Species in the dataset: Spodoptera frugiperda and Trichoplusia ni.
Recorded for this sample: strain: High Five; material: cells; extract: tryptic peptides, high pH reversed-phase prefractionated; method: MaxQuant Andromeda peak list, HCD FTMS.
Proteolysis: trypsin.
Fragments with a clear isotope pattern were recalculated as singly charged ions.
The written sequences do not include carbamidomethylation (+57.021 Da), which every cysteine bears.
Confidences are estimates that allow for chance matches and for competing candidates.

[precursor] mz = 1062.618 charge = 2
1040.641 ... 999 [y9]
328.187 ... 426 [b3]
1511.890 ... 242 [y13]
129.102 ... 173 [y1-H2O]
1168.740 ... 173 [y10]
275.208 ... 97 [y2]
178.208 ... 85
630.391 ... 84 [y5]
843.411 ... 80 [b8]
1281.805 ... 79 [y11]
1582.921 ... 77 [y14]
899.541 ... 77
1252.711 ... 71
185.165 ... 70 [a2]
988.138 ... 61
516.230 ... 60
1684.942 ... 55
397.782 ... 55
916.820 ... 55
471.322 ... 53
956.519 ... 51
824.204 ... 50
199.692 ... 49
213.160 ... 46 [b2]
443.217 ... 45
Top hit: LVDLTADDLKPLTVNQIKK
ID confidence: 99%
PTMs: none
Chemical formula: C95H166N24O30
Theoretical neutral mass: 2123.2202 Da
Matched intensity: 77%
Backbone bonds with an ion: 9 of 18
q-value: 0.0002
Measured neutral mass: 2123.221 Da